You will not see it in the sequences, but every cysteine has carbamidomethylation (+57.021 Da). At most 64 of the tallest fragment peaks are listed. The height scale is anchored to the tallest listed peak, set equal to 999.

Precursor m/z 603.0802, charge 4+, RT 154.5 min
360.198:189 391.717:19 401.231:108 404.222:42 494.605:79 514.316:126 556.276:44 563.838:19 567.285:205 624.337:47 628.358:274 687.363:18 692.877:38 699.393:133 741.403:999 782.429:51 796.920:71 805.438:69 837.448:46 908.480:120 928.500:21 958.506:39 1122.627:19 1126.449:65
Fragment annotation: 360.198 (y3); 563.838 (y10 2+); 692.877 (y12 2+); 741.403 (y13 2+); 494.605 (y13 3+); 805.438 (y14 2+); 401.231 (b3); 514.316 (b4); 628.358 (b5); 699.393 (b6); 928.500 (b8); 556.276 (y5-H2O); 796.920 (y14-NH3 2+); 782.429 (b7-H2O); 391.717 (b7-H2O 2+)
Best hit: RMLINATQPEELRVALVDGQR
Conf.: highly likely, 90%
Theoretical neutral mass: 2408.2958 Da; Error: -1.7 ppm; Matched intensity: 79%; Backbone bonds with an ion: 9 of 20; Species: Pseudomonas putida

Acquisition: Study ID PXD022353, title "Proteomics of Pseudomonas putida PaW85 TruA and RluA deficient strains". Taxonomy: Pseudomonas putida KT2440. Enzyme used for proteolysis: trypsin. Spectra from LTQ Orbitrap XL.